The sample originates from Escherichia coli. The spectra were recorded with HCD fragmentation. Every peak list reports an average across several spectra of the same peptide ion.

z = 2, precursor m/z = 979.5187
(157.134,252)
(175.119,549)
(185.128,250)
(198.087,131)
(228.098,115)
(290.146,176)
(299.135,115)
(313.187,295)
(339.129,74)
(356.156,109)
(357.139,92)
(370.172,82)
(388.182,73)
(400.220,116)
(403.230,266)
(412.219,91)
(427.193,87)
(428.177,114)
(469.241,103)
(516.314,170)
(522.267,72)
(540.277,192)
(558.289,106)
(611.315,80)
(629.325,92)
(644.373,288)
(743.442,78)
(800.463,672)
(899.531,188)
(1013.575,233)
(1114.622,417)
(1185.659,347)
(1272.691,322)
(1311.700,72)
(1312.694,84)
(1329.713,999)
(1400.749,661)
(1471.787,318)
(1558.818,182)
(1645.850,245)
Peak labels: y1 175.119, y2 290.146, y3 403.230, y4 516.314, y5 644.373, y6 743.442, y7 800.463, y8 899.531, y9 1013.575, y10 1114.622, y11 1185.659, y12 1272.691, y13 1329.713, y14 1400.749, y15 1471.787, y16 1558.818, y17 1645.850, b2 185.128, b3 313.187, b4 400.220, b6 558.289, b7 629.325, y13-H2O 1311.700, y13-NH3 1312.694, b5-H2O 469.241, b6-H2O 540.277, b7-H2O 611.315, a2 157.134
Peptide call: ALQSSAAGSATNVGVQILDR 0.99
Molecular formula: C81H140N26O30 | Calculated mass: 1957.0229 Da | Cleavages seen: 18 of 19 | Source protein: Type-1 fimbrial protein, A chain (fimA, P04128) | Position in protein: 110-129 | Taxon: Escherichia coli | Order taken from the database: A1-L2